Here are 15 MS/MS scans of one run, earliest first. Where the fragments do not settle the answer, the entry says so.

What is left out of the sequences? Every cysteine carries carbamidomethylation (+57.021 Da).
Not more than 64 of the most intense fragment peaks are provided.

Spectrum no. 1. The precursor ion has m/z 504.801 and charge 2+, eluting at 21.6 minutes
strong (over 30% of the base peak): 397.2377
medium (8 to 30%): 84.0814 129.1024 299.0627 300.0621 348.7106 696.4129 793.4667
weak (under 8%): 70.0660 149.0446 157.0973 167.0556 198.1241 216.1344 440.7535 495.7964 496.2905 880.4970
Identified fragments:
* 70.07 = immonium P
* 84.08 = immonium K-NH3
* 198.12 = b2-H2O
* 216.13 = b2
* 348.71 = y6++
* 397.24 = y7++
* 440.75 = y8++
* 495.80 = precursor-H2O++
* 496.29 = precursor-NH3++
* 696.41 = y6
* 793.47 = y7
* 880.50 = y8
Peptide candidates:
1. KSPPQAKPR (0.85)
2. something else (0.15)
Residues whose order the peaks leave open: P4-R9

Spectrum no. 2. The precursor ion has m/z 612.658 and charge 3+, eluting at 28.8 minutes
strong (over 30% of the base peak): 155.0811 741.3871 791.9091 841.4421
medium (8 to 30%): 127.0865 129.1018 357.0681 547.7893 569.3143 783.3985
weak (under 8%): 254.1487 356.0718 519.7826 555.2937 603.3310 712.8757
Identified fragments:
* 127.09 = a2
* 155.08 = b2
* 254.15 = b3
* 712.88 = y12++
* 741.39 = y13++
* 783.40 = y14-NH3++
* 791.91 = y14++
* 841.44 = y15++
Peptide candidates:
1. GPVTGNNISHANNKTRR (0.90)
Residues whose order the peaks leave open: G1-P2, N6-R17

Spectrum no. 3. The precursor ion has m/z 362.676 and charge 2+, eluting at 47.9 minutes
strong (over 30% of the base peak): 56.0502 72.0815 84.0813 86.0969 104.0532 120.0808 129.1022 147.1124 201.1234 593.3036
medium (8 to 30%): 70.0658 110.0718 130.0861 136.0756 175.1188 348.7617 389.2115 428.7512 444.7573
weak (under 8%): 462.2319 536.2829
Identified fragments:
* 84.08 = immonium K-NH3
* 104.05 = immonium M
* 120.08 = immonium F
* 129.10 = y1-H2O
* 130.09 = y1-NH3
* 147.11 = y1
* 389.21 = y4
* 536.28 = y5
* 593.30 = y6
Peptide candidates:
1. MGFGGQK (0.95)
Residues whose order the peaks leave open: G4-Q6

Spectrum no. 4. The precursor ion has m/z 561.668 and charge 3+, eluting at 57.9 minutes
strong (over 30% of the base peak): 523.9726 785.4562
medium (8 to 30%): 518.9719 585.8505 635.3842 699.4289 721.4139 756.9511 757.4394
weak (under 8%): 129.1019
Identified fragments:
* 129.10 = y1-H2O
* 523.97 = y14+++
* 585.85 = y10++
* 635.38 = y11++
* 699.43 = y12++
* 756.95 = y13++
* 785.46 = y14++
Peptide candidates:
1. IGDKVSIRETRPLAK (0.90)
Residues whose order the peaks leave open: S6-K15

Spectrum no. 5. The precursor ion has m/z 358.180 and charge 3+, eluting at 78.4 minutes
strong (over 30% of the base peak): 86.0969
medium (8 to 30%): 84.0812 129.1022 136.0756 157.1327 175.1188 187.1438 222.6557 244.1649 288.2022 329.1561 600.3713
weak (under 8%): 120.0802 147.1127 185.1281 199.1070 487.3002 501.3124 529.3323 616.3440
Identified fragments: no ion series assigned
Peptide candidates: no confident match

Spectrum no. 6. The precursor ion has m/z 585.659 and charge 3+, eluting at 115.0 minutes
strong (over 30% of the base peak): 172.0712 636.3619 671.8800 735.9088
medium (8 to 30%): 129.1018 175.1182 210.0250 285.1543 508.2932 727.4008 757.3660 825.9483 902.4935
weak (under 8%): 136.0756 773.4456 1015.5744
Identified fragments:
* 136.08 = immonium Y
* 172.07 = b2
* 175.12 = y1
* 285.15 = b3
* 636.36 = y11++
* 671.88 = y12++
* 727.40 = y13-NH3++
* 735.91 = y13++
Peptide candidates:
1. NGIQAPYTIRPGQAIR (0.90)
Residues whose order the peaks leave open: N1-G2, P6-I15

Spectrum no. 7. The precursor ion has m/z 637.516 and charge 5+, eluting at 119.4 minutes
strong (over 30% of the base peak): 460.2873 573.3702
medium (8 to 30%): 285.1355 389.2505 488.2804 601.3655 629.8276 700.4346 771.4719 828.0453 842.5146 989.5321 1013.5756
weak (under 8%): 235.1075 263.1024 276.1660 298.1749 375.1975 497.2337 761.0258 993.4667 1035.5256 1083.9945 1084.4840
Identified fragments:
* 276.17 = y2
* 298.17 = b3-H2O
* 389.25 = y3
* 460.29 = y4
* 497.23 = internal PLGND
* 573.37 = y5
* 828.05 = b24+++
* 993.47 = b19++
Peptide candidates:
1. TTIGFGSPNKQGKEDCHGAPLGNDEIALTR (0.60)
2. something else (0.40)

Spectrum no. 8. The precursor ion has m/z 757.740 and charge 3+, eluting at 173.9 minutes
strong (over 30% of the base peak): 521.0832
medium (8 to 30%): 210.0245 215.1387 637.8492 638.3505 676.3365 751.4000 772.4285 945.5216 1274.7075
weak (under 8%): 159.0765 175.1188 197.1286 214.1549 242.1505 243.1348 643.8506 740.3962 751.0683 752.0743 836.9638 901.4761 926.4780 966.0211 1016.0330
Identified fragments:
* 175.12 = y1
* 214.15 = a2
* 242.15 = b2
* 637.85 = y10++
* 638.35 = y10++ M+1
* 676.34 = y5
* 751.40 = b7-H2O
* 752.07 = precursor-NH3+++
* 836.96 = y14++
* 901.48 = y15++
* 1274.71 = y10
Peptide candidates:
1. QLVEEGLVEPPKYLPEQFR (0.90)
Residues whose order the peaks leave open: Q1-L2, V3-E4, G6-E9, P10-L14, P15-F18

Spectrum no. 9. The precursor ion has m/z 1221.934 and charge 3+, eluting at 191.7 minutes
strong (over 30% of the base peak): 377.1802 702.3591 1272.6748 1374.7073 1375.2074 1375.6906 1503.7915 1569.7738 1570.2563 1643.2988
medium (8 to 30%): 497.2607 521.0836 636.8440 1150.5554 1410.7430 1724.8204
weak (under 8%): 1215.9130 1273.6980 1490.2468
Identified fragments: no ion series assigned
Peptide candidates: unassigned

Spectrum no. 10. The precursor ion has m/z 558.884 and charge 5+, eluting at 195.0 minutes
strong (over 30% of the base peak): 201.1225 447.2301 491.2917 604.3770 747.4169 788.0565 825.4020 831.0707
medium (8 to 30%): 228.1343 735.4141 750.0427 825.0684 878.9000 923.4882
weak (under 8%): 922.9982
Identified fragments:
* 201.12 = b2
* 491.29 = y4
* 604.38 = y5
* 735.41 = y6
* 747.42 = y12++
* 788.06 = y19+++
* 831.07 = y20+++
* 923.00 = y15++
Peptide candidates:
1. VTVEDCLEHVDNRFELVMLSTKR (0.90)
Residues whose order the peaks leave open: V1-T2, D5-E8, H9-D11, N12-V17, S20-R23

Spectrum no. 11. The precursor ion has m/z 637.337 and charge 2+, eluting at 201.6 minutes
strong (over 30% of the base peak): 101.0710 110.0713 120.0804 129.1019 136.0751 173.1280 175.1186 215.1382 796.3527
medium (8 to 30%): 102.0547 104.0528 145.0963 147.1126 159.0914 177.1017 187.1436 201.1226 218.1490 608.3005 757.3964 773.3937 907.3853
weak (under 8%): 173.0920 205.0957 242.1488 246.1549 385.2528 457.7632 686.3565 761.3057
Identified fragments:
* 173.13 = a2
* 175.12 = y1
* 201.12 = b2
* 246.15 = y2
* 686.36 = b6
Peptide candidates:
1. TVDVDRADRAR (0.60)
2. ATEKAAGGRQER (0.15)
3. something else (0.25)
The fragments do not clearly separate these candidates.

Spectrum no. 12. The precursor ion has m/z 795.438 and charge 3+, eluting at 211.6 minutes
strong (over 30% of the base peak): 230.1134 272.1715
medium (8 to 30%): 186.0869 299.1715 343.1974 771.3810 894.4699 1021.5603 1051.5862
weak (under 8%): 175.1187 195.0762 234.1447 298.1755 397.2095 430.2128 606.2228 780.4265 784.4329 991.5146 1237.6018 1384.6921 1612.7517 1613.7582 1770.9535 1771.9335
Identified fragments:
* 175.12 = y1
* 230.11 = b2
* 272.17 = y2
* 298.18 = internal LPS
* 343.20 = b3
* 784.43 = y7
* 1021.56 = y19++
* 1051.59 = y10
Peptide candidates:
1. TQLPSLIYGFNVPGLPTAKDPR (0.90)
Residues whose order the peaks leave open: T1-Q2, P4-V12, P13-L15, P16-D20

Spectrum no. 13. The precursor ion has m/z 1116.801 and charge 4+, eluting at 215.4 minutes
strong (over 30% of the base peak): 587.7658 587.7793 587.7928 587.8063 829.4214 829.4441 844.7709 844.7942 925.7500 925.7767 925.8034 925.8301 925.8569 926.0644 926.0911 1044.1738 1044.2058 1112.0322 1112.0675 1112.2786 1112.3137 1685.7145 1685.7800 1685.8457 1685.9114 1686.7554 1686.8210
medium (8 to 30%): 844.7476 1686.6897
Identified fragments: no ion series assigned
Peptide candidates: no reliable match

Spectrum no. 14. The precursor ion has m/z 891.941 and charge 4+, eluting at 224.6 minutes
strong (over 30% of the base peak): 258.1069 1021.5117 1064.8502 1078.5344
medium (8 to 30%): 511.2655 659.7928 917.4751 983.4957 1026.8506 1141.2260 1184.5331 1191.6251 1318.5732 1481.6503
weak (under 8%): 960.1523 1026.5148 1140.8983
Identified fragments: no ion series assigned
Peptide candidates: no reliable match

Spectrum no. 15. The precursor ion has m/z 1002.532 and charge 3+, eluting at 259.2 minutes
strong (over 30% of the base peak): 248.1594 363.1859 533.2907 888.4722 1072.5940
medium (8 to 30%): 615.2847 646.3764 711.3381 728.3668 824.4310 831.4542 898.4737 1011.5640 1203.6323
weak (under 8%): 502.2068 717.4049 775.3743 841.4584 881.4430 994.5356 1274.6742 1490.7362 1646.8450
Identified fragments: no ion series assigned
Peptide candidates: no peptide assigned

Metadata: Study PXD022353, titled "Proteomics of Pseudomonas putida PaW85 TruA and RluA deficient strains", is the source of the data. The sample comes from Pseudomonas putida KT2440. Experimental condition: strain: PaW85 (KT2440 isogenic); material: whole cells; genotype: rluA deletion; medium: M9 glucose + casamino acids; time: mid-log phase. The protein sample was treated with trypsin for digestion. Source instrument: LTQ Orbitrap XL.